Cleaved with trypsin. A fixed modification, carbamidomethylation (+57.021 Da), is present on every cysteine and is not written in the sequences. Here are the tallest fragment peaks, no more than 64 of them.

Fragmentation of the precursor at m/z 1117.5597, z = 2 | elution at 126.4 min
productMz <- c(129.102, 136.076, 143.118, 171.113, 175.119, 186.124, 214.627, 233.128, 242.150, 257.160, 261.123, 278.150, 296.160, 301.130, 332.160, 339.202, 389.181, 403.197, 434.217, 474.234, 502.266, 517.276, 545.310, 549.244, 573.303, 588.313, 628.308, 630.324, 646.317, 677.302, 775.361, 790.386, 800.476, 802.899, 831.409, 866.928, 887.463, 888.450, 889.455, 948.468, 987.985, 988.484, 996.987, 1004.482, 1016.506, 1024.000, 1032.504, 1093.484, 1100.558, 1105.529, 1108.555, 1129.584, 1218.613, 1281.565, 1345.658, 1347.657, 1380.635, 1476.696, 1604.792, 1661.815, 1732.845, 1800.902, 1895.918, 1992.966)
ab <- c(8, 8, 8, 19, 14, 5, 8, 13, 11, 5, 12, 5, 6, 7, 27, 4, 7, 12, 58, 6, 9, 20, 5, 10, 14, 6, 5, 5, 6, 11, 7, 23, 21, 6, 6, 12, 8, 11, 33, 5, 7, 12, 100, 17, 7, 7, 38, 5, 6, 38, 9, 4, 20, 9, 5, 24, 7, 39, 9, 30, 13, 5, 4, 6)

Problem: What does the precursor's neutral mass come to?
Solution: 2233.105 Da [(m/z − 1.00728) × 2].

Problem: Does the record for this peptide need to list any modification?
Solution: Modifications to report: none.

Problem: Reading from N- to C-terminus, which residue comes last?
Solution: The residue is arginine (R).

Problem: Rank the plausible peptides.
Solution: AVAPYAGKEEMTDVLDVQAAR (confident)

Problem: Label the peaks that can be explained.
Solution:
175.119 → y1 +R
1218.613 → y11
1347.657 → y12 +E
1476.696 → y13 +E
1604.792 → y14 +K
802.899 → y14²⁺
1661.815 → y15 +G
831.409 → y15²⁺
1732.845 → y16 +A
866.928 → y16²⁺
1895.918 → y17 +Y
948.468 → y17²⁺
1992.966 → y18 +P
996.987 → y18²⁺
1032.504 → y19²⁺ +A
171.113 → b2 +AV
242.150 → b3 +A
339.202 → b4 +P
502.266 → b5 +Y
573.303 → b6 +A
630.324 → b7 +G
887.463 → b9 +KE
1016.506 → b10 +E
987.985 → y18-H2O²⁺
1024.000 → y19-NH3²⁺
143.118 → a2
545.310 → a6
1108.555 → precursor-H2O²⁺
186.124 → internal-GK
233.128 → internal-PY-CO
257.160 → internal-AGK
261.123 → internal-PY
332.160 → internal-APY
389.181 → internal-PYAG
403.197 → internal-APYA
517.276 → internal-PYAGK
646.317 → internal-PYAGKE
136.076 → imm(Y)
988.484 → y18-H2O²⁺+i

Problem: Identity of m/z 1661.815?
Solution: The peak at m/z 1661.815 is assigned to y15, which represents the last 15 residues (GKEEMTDVLDVQAAR), charge 1+.

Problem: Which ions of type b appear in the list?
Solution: b2, b3, b4, b5, b6, b7, b9 and b10.

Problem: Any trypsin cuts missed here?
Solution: 1 skipped, after K8.